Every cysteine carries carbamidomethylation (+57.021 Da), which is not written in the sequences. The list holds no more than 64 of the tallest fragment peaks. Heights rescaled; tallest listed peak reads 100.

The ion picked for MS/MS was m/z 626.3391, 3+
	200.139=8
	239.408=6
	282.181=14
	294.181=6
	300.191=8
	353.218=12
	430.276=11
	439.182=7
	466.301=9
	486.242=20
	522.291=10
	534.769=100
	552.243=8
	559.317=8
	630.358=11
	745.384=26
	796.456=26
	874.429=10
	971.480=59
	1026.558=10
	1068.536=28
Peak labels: 430.276 (y4); 559.317 (y5 +E); 630.358 (y6 +A); 745.384 (y7 +D); 874.429 (y8 +E); 971.480 (y9 +P); 486.242 (y9 2+); 1068.536 (y10 +P); 534.769 (y10 2+); 300.191 (b3 +LSV); 282.181 (b3-H2O); 466.301 (b5-H2O); 439.182 (internal-DPPE)
Candidate peptides:
* LSVLALPDPPEDAEVVGR - 90%
Modifications: none
Chemical formula: C83H137N21O28
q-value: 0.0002
Taxon: Mus musculus
Order taken from the database: L1-V3, L4-D8, V15-R18

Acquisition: The sample originates from Mus musculus. The study examines homozygous knock-in mice carrying the myofibrillar myopathy-associated filamin C p.W2711X truncation to uncover mechanisms of sarcomeric lesion formation. Type I and type II fibers were laser-microdissected from soleus muscle of homozygous and wild-type mice and compared by label-free spectral-counting proteomics. Sample conditions: material: soleus muscle fiber sarcoplasm, laser-microdissected; extract: tryptic digest. Enzyme: trypsin. Acquisition instrument: Q Exactive.